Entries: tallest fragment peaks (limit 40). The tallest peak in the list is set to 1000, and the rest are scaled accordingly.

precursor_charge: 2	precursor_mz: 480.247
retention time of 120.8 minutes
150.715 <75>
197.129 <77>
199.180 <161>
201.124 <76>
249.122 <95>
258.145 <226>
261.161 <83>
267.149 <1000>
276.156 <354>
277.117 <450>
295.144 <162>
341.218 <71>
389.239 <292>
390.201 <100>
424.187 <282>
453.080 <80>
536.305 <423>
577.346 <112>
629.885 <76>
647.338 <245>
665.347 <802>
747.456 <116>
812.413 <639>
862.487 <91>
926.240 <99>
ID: FFEFLEK
Conf.: very high, 99%
Elemental formula: C49H66N8O12
Bond coverage: 5 of 6
From protein: Exopolyphosphatase (ppx, O67040)
Order taken from the database: E6-K7
Fragment ions:
y2 276.156
y3 389.239
y4 536.305
y5 665.347
y6 812.413
b2 295.144
b3 424.187
y2-H2O 258.145
y5-H2O 647.338
a2 267.149
internal FE-CO 249.122
internal FL 261.161
internal FE 277.117
internal EFL 390.201

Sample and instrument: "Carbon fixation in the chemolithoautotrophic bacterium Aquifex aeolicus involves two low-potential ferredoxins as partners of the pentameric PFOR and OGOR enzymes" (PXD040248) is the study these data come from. The sample originates from Aquifex aeolicus. Sample details: strain: VF5; material: cells; medium: SME mineral medium with H2/CO2 and thiosulfate; time: late exponential phase; extract: soluble fraction. Proteins were proteolysed with trypsin. Mass spectrometer Q Exactive, fragmentation HCD.